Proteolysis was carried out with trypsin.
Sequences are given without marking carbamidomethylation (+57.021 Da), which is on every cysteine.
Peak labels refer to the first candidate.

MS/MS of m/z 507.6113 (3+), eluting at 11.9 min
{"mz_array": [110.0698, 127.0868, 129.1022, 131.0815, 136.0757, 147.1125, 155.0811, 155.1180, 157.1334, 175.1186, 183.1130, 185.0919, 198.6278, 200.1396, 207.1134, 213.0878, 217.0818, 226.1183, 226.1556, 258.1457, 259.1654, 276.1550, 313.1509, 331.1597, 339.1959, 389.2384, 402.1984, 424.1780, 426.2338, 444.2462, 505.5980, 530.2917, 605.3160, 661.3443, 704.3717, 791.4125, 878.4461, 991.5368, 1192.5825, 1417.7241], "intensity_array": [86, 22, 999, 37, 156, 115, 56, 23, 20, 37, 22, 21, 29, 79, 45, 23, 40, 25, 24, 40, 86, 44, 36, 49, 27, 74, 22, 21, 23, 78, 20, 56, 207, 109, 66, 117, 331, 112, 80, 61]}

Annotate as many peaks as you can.
m/z 129.1022: y1-H2O
m/z 878.4461: y8
m/z 605.3160: y5
m/z 791.4125: y7
m/z 147.1125: y1
m/z 991.5368: y9
m/z 661.3443: y12++
m/z 200.1396: b2
m/z 444.2462: int. SDKI
m/z 389.2384: y3
m/z 530.2917: b5
m/z 331.1597: int. KSD
m/z 276.1550: y2
m/z 258.1457: y2-H2O
m/z 313.1509: int. KSD-H2O
m/z 402.1984: b4
m/z 183.1130: b2-NH3

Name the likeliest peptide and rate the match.
AKSDKISSVSELEK
Conf.: 99%

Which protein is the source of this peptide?
Uncharacterized protein (SMACR_01351, A0A8S8ZR45), residues 471 to 484.

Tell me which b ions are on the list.
b2, b4 and b5.

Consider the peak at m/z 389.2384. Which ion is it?
The peak at m/z 389.2384 belongs to y3, i.e. the last 3 residues (LEK), charge 1+.

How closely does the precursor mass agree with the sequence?
Taking 507.6104 as the calculated m/z, the error equals +1.8 ppm.